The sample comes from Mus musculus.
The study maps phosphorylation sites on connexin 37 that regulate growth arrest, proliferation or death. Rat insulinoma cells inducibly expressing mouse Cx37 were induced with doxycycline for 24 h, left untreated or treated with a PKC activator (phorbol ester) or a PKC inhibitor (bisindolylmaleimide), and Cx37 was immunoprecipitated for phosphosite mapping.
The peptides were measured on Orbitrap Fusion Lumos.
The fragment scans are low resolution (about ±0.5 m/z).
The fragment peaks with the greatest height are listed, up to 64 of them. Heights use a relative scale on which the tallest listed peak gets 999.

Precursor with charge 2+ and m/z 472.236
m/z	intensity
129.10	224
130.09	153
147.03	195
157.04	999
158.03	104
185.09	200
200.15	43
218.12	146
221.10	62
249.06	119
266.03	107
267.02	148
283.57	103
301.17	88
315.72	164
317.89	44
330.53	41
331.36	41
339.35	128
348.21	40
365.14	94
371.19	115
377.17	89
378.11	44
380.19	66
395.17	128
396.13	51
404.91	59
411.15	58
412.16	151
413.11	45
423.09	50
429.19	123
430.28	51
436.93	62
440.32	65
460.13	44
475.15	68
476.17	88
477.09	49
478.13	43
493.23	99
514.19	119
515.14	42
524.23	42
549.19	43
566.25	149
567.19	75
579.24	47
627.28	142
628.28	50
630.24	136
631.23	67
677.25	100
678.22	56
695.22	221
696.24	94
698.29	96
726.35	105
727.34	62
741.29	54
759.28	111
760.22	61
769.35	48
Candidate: VS[Phospho]QALFAK (0.99)
PTMs: phosphorylation on S2
Chemical formula: C40H67N10O14P
Intensity explained: 27%
Measured neutral mass: 942.457 Da
Order not shown by the fragments: V1-S2, A4-L5
Identified fragments:
129.10 → y1-H2O
147.03 → y1
200.15 → y2-H2O
218.12 → y2
249.06 → b2-H2O
267.02 → b2
339.35 → y6++
348.21 → y3-NH3
365.14 → y3
377.17 → b3-H2O
395.17 → b3
549.19 → y5
579.24 → b5
677.25 → y6
678.22 → y6 13C
726.35 → b6
727.34 → b6 13C
769.35 → a7